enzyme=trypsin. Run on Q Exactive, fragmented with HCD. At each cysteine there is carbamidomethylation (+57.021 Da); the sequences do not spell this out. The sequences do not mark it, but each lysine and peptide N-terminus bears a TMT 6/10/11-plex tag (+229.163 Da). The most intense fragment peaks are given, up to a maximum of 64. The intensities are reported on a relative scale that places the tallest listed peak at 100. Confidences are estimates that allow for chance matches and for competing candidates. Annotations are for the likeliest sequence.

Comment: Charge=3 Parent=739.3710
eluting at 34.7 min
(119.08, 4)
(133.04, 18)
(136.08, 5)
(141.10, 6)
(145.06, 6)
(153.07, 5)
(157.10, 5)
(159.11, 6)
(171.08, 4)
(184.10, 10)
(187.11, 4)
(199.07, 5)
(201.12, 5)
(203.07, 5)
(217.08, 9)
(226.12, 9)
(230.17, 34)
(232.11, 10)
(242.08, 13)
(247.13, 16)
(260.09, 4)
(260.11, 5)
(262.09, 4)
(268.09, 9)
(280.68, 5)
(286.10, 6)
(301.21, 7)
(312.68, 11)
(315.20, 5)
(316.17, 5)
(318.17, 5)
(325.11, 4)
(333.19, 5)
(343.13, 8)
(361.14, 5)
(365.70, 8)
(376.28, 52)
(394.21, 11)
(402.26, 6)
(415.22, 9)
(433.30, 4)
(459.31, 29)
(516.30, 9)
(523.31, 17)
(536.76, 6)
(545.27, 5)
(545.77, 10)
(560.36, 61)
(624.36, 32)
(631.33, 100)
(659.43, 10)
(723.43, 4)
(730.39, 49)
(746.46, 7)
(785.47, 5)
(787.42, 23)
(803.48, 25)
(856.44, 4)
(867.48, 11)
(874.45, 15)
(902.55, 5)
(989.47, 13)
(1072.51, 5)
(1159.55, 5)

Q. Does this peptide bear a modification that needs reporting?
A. Yes, specifically oxidation on M16.

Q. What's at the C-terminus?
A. Lysine (K).

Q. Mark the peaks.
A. 133.04 is immonium C(cam), 145.06 is internal GS, 157.10 is internal VG, 159.11 is internal SV-CO, 187.11 is internal SV, 199.07 is internal DT-H2O, 201.12 is internal VT, 203.07 is internal SD, 217.08 is internal DT, 230.17 is intact tag, 232.11 is internal CV-CO, 242.08 is internal GSD-H2O, 260.09 is internal GSD, 260.11 is internal CV, 262.09 is internal TC, 280.68 is y3-CH4SO 2+, 301.21 is b1, 312.68 is y3 2+, 361.14 is internal GSDT, 376.28 is y1, 402.26 is b2, 459.31 is y2-CH4SO, 516.30 is b3, 523.31 is y2, 560.36 is y3-CH4SO, 624.36 is y3, 631.33 is b4, 659.43 is y4-CH4SO, 723.43 is y4, 730.39 is b5, 746.46 is y5-CH4SO, 787.42 is b6, 803.48 is y6-CH4SO, 856.44 is b7-H2O, 867.48 is y6, 874.45 is b7, 902.55 is y7-CH4SO, 989.47 is b8, 1072.51 is b9-H2O

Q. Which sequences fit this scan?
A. ATNDVGSDTCVGSVTM[Oxidation]K 0.99

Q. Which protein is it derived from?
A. Titin (Ttn, A2ASS6), residues 8361 to 8377.

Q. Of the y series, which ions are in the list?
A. y1, y2, y3, y4 and y6.

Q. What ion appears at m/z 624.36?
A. m/z 624.36, ion y3, the last 3 residues (TMK), charge 1+.

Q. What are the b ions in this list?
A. b1, b2, b3, b4, b5, b6, b7 and b8.